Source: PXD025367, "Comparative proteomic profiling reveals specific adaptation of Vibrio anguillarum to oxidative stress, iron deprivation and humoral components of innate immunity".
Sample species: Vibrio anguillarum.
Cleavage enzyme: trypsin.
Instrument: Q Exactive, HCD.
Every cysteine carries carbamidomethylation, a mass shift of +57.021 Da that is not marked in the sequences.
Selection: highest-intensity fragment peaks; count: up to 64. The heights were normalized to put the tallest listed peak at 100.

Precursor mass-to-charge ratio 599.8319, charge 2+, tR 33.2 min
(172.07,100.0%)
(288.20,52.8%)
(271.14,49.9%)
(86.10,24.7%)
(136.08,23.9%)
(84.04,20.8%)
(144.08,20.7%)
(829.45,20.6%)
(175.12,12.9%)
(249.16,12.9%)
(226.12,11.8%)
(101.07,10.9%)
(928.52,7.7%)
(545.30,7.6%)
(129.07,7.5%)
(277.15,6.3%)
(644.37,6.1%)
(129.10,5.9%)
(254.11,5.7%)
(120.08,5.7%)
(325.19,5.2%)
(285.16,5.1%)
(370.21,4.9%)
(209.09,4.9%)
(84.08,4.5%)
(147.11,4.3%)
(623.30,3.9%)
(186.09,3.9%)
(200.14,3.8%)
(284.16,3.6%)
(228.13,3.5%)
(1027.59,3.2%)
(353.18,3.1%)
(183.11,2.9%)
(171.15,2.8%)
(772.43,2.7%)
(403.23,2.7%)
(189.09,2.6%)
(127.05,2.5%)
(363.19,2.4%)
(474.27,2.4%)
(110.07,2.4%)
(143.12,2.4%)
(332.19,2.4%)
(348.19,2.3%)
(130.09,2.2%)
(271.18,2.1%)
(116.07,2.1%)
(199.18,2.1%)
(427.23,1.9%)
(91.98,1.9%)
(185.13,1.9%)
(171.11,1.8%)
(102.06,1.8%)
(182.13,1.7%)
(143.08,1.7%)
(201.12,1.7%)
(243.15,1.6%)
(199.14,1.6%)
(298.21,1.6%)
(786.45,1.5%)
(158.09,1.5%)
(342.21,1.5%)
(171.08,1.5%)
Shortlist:
* (carb)-QVVGQVAADIR	high, 90%
PTMs: carbamylation on the N-terminus
Elemental formula: C50H87N17O17
Mass error: +2.2 ppm
Matched intensity: 74%
Backbone bonds with an ion: 10 of 10
Protein match: Large ribosomal subunit protein uL6 (rplF, A0A191W6I6)
Observed mass: 1197.649 Da
Stretches of unproven order: none
Identified fragments:
84.04,Imm-Q-NH3
86.10,Imm-L/I
101.07,Imm-Q
143.08,int AA
143.12,int VA-CO
144.08,a1
158.09,y1-NH3
171.11,int VA
171.15,int VV-CO
172.07,b1
175.12,y1
186.09,int GQ
199.14,int VV
200.14,int QV-CO
228.13,int QV
243.15,a2
254.11,b2-NH3
271.14,b2
271.18,y2-NH3
285.16,int VGQ
288.20,y2
342.21,a3
353.18,b3-NH3
370.21,b3
403.23,y3
427.23,b4
474.27,y4
545.30,y5
644.37,y6
772.43,y7
829.45,y8
928.52,y9
1027.59,y10